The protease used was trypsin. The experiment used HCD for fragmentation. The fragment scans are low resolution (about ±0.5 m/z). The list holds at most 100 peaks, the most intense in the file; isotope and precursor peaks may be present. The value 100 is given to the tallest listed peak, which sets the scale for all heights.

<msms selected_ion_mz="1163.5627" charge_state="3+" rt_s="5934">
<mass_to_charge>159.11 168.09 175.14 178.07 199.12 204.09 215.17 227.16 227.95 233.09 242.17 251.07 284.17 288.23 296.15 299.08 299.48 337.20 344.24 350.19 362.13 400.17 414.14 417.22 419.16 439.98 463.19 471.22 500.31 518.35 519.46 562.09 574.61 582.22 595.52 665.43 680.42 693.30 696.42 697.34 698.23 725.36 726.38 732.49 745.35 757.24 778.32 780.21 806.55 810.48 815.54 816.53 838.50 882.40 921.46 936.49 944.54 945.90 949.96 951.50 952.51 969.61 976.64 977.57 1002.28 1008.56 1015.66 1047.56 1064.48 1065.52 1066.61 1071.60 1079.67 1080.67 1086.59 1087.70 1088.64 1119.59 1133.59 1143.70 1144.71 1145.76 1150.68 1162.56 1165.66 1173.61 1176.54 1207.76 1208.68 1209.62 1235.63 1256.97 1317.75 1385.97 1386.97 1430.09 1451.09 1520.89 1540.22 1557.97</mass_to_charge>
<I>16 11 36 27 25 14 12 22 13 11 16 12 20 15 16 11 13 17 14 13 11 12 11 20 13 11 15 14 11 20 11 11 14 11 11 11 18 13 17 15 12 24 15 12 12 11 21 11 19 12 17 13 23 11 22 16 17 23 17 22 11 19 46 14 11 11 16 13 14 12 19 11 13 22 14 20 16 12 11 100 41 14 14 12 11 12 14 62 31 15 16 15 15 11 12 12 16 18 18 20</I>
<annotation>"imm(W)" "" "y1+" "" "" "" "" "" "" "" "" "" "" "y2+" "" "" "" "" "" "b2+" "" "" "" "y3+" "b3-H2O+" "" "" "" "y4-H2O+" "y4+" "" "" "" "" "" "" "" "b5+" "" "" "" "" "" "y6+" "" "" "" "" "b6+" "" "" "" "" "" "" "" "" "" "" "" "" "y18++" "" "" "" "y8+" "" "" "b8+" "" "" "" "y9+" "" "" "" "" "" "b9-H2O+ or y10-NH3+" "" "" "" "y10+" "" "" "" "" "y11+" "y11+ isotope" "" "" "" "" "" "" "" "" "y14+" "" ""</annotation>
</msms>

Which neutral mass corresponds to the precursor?
Applying (m/z − 1.00728) × 3 yields 3487.666 Da.

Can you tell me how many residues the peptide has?
Length: 31 residues.

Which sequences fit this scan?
{"YWSQQIEESTTVVTSQTAEIGAAEM(ox)TLTELR": "almost certain, 99%"}

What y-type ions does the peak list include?
y1, y2, y3, y4, y6, y8, y9, y10, y11, y14 and y18.

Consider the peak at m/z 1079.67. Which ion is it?
At m/z 1079.67 the ion is y9+, which denotes the last 9 residues (AEMTLTELR), charge 1+.

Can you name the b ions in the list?
b2, b5, b6 and b8.

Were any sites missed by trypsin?
No.